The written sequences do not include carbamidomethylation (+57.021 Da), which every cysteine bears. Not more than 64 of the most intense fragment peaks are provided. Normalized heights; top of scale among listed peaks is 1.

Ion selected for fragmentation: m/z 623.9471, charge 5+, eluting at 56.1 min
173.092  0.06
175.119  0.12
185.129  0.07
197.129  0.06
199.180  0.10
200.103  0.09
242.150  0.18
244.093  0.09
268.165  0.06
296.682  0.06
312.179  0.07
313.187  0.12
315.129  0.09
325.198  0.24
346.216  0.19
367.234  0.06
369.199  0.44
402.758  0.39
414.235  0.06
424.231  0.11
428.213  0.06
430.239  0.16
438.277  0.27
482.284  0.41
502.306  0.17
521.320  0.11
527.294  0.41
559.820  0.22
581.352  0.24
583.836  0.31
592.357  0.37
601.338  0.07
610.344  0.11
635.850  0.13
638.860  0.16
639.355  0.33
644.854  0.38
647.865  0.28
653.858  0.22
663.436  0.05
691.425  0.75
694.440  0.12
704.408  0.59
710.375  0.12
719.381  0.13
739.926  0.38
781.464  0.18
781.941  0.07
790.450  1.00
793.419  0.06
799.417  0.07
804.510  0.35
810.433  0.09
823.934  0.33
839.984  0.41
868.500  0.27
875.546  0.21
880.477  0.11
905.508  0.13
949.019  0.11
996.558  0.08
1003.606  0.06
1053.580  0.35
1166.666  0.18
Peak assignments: 175.12: y1 +R | 312.18: y2 +H | 369.20: y3 +G | 482.28: y4 +L | 581.35: y5 +V | 694.44: y6 +L | 781.46: y7 +S | 868.50: y8 +S | 996.56: y9 +Q | 1053.58: y10 +G | 527.29: y10^2+ | 1166.67: y11 +L | 583.84: y11^2+ | 647.87: y12^2+ +Q | 704.41: y13^2+ +L | 739.93: y14^2+ +A | 790.45: y15^2+ +T | 839.98: y16^2+ +V | 905.51: y17^2+ +M | 949.02: y18^2+ +S | 325.20: b3 +PAR | 521.32: b5 +PV | 592.36: b6 +A | 296.68: b6^2+ | 691.43: b7 +V | 346.22: b7^2+ | 804.51: b8 +L | 402.76: b8^2+ | 875.55: b9 +A | 438.28: b9^2+ | 1003.61: b10 +Q | 502.31: b10^2+ | 559.82: b11^2+ +D | 610.34: b12^2+ +T | 653.86: b13^2+ +S | 719.38: b14^2+ +M | 638.86: y12-18^2+ | 639.36: y12-17^2+ | 781.94: y15-17^2+ | 601.34: b12-18^2+ | 644.85: b13-18^2+ | 710.38: b14-18^2+ | 810.43: b16-18^2+ | 173.09: int(TA) | 185.13: int(LA) | 197.13: int(PV) | 200.10: int(AQ) | 242.15: int(LQ) | 244.09: int(QD) | 268.17: int(PVA) | 313.19: int(LAQ) | 315.13: int(AQD) | 367.23: int(PVAV) | 414.24: int(TALQ) | 428.21: int(LAQD)
Best hit: PARPVAVLAQDTSMVTALQLGQSSLVLGHR
Conf.: confident
Runners-up: none
Modifications: none
Molecular formula: C135H231N41O41S
Theoretical neutral mass: 3114.6972 Da
Share of listed intensity explained: 92%
Cleavages seen: 26 of 29
Protein match: Nuclear pore membrane glycoprotein 210 (NUP210, Q8TEM1)
Protein positions: 296-325
Order not fixed by the main ion series: P1-R3, P4-V5

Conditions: Organism(s): Homo sapiens. For these spectra the fragmentation method was HCD.